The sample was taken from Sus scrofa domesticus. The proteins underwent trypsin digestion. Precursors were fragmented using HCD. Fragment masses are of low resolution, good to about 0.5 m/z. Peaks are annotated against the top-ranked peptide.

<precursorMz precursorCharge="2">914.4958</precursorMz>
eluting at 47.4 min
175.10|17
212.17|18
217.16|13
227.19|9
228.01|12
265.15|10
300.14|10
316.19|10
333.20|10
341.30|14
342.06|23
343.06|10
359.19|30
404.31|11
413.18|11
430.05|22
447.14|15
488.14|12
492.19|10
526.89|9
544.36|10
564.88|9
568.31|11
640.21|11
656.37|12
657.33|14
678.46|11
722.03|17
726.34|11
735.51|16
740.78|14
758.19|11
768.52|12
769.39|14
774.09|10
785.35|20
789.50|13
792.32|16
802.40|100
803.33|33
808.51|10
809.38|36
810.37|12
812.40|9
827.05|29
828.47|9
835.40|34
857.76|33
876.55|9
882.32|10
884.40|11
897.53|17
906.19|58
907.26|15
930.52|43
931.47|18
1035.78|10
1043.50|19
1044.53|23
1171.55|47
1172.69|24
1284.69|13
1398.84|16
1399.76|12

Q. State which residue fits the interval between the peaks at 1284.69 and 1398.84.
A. The spacing of 114.15 matches asparagine (N), whose residue mass is 114.04.

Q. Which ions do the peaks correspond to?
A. 175.10 y1, 404.31 y3, 802.40 y7, 930.52 y8, 1043.50 y9, 1171.55 y10, 1284.69 y11, 1398.84 y12, 735.51 y13++, 809.38 y14++, 857.76 y15++, 212.17 b2, 359.19 b3, 430.05 b4, 544.36 b5, 657.33 b6, 785.35 b7, 488.14 y4-NH3, 342.06 b3-NH3, 413.18 b4-NH3, 640.21 b6-NH3, 768.52 b7-NH3, 803.33 y7 M+1, 931.47 y8 M+1, 1172.69 y10 M+1, 1399.76 y12 M+1

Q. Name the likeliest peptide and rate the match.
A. {"NPFANIQLKPTVTNDR": "99%"}

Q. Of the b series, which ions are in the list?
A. b2, b3, b4, b5, b6 and b7.

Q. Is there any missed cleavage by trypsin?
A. Count: 0.

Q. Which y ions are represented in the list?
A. y1, y3, y7, y8, y9, y10, y11, y12, y13, y14 and y15.